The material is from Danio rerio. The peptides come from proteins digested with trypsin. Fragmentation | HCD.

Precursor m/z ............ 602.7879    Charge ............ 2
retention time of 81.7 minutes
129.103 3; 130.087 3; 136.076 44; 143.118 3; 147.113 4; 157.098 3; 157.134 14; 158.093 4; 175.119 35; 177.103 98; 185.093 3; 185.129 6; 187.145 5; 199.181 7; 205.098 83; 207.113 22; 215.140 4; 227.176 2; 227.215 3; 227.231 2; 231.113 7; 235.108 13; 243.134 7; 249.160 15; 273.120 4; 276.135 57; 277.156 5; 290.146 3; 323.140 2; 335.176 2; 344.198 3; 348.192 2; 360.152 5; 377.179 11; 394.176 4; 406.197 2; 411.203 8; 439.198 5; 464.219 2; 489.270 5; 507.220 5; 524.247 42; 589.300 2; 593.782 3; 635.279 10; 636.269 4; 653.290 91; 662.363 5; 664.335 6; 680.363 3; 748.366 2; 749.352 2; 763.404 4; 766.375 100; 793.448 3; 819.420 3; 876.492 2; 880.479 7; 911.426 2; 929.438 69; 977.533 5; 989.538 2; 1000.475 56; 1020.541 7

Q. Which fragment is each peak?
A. {"Y immonium": 136.076, "y1-17": 158.093, "y1": 175.119, "a2": 177.103, "b2": 205.098, "internal-AY-28": 207.113, "internal-IE-28": 215.140, "internal-AY": 235.108, "internal-IE": 243.134, "internal-YI-28": 249.160, "y2-17": 273.120, "b3": 276.135, "internal-YI": 277.156, "y2": 290.146, "internal-AYI": 348.192, "y3-17": 360.152, "y3": 377.179, "internal-YIE": 406.197, "a4": 411.203, "b4": 439.198, "y4-17": 507.220, "y4": 524.247, "p-18^2+": 593.782, "y5-18": 635.279, "y5-17": 636.269, "y5": 653.290, "y6-18": 748.366, "y6-17": 749.352, "y6": 766.375, "y7-18": 911.426, "y7": 929.438, "y8": 1000.475}

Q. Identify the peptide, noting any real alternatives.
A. {"GFAYIEFSDR": "99%"}